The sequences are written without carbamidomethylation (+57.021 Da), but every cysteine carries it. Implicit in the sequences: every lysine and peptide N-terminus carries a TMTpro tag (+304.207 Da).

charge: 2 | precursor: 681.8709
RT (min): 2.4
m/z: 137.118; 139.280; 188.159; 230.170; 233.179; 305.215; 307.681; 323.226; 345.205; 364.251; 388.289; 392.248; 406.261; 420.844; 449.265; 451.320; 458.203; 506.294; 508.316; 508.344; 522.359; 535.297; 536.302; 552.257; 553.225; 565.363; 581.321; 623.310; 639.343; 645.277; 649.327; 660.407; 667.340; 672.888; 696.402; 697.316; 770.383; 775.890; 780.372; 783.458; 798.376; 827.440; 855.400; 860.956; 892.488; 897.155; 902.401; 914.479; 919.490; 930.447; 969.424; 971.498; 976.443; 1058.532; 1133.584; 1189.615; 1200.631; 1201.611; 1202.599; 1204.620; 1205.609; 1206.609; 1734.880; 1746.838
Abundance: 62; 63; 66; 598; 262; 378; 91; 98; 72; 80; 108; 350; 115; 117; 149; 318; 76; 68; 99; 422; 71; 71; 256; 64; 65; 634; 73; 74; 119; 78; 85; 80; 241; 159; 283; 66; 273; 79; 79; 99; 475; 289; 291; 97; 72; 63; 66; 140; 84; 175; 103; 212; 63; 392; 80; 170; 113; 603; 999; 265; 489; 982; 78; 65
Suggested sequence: SGSMMGGK 99%
Mass error: -1.5 ppm | Share of listed intensity explained: 39% | Cleavages seen: 7 of 7 | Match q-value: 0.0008 | Protein match: Sushi domain-containing protein 2 (SUSD2, Q9UGT4) | Location: 69-76 | Precursor neutral mass: 1361.727 Da
Identified fragments:
y1 +K 451.320
y2 +G 508.344
y3 +G 565.363
y4 +M 696.402
y5 +M 827.440
y6 +S 914.479
y7 +G 971.498
b1 +S 392.248
b2 +G 449.265
b3 +S 536.302
b4 +M 667.340
b5 +M 798.376
b6 +G 855.400
b4-H2O 649.327
b5-H2O 780.372
a1 364.251
a4 639.343
a5 770.383
cleaved tag 305.215

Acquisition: Organism(s): Homo sapiens. Sample details: run type: fraction series; material: spinal cord tissue; extract: high-pH reversed-phase peptide fraction; fraction: 05. The sample was digested using trypsin. Instrument and fragmentation method: Orbitrap Astral, HCD.